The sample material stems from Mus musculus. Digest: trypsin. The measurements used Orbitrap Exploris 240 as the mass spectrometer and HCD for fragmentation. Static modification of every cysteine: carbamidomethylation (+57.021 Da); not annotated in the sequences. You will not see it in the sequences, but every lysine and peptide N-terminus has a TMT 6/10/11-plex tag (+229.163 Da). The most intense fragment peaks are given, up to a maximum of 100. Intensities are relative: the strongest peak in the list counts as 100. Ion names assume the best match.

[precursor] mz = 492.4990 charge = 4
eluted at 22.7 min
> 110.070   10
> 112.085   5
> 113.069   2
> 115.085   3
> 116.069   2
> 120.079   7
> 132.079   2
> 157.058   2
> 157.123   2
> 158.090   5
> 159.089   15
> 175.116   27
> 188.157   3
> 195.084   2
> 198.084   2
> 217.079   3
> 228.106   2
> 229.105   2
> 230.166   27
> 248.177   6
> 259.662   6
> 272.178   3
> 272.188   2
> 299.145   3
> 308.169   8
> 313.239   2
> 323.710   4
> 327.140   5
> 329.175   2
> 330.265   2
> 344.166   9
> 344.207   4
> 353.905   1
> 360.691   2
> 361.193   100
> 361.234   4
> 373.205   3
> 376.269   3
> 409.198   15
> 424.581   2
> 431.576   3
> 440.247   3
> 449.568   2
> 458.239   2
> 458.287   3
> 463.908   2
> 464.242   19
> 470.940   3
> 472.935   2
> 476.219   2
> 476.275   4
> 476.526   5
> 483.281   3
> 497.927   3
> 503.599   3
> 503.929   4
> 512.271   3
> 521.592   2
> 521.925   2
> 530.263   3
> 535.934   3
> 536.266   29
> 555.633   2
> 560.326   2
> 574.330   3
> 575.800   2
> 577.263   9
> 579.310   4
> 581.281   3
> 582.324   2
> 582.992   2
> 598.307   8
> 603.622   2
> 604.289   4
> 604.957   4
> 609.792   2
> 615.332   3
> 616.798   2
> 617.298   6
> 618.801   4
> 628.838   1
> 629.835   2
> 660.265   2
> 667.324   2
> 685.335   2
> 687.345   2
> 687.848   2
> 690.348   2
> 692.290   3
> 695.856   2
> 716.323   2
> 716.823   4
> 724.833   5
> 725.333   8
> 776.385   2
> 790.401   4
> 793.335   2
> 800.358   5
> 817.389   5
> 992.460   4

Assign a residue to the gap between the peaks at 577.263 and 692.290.
Observed difference: 115.027. Matching residue: aspartate (D). Residue mass: 115.027.

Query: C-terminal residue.
Arginine (R)

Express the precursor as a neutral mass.
A neutral mass of 1965.967 Da follows from (m/z − 1.00728) × 4.

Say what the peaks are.
imm(R-NH3) 112.085, y1-NH3 158.090, imm(W) 159.089, y1 175.116, int(TD) 217.079, intact tag 230.166, b3²⁺ 308.169, y2-NH3 344.166, b1 344.207, y2 361.193, b5²⁺ 409.198, b8³⁺ 464.242, y3 476.219, b2-NH3 483.281, b9³⁺ 497.927, b10³⁺ 536.266, int(DKT) 574.330, y7²⁺ 575.800, y4 577.263, b6-NH3²⁺ 579.310, b3-NH3 598.307, b3 615.332, b7-NH3²⁺ 629.835, b4-NH3 685.335, b8-NH3²⁺ 687.345, b8-NH3²⁺+i 687.848, y5 692.290, b8²⁺ 695.856, y10-H2O²⁺ 725.333, y6 793.335, b5-NH3 800.358, b5 817.389

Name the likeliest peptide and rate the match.
NRDSDKTDTDWR (0.99)

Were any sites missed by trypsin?
Yes, 2: after R2 and K6.

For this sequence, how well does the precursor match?
The m/z calculates to 492.5050, so the error is -12.2 ppm.